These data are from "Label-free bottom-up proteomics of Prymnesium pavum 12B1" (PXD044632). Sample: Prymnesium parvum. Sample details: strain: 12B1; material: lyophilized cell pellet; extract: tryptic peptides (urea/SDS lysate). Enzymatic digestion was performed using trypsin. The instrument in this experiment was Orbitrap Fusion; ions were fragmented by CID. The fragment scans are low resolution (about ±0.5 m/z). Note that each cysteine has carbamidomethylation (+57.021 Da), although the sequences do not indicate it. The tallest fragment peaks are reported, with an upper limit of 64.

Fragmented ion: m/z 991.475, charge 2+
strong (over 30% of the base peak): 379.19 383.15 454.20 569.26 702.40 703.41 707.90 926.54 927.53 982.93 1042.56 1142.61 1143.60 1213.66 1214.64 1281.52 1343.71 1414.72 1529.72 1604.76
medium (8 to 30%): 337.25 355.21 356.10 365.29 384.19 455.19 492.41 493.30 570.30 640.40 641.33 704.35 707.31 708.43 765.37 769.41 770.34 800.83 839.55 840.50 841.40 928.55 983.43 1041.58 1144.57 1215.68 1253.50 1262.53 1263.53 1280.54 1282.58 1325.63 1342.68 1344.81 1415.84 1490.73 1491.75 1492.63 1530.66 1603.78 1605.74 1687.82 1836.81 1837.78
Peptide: (pyro)-QGTIADAEATDSHPIITMK (confidence 0.99)
Modifications: cyclisation to pyroglutamate on the N-terminus; Share of listed intensity explained: 52%; Protein: Tr-type G domain-containing protein (AB1Y20_000861, A0AB34K9V7); Position in protein: 474-492; Taxon: Prymnesium parvum; Neutral mass: 1980.935 Da
Explained peaks:
  702.40 y6+
  1143.60 b12+
  926.54 y8+
  454.20 b5+
  569.26 b6+
  982.93 precursor-H2O++
  1213.66 y11+
  383.15 b4+
  1142.61 y10+
  379.19 y3+
  1280.54 b13+
  1263.53 b13-NH3+
  640.40 b7+
  355.21 a4+
  1144.57 b12+ M+1
  1041.58 y9+
  840.50 b9+
  769.41 b8+
  1342.68 y12+
  839.55 y7+
  1603.78 b16+
  570.30 b6+ M+1
  492.41 y4+
  841.40 b9+ M+1
  1262.53 b13-H2O+
  455.19 b5+ M+1
  770.34 b8+ M+1
  983.43 precursor-NH3++
  365.29 b4-H2O+
  384.19 b4+ M+1
  1325.63 y12-NH3+
  1687.82 b17-NH3+
  707.31 y13++
  1490.73 b15+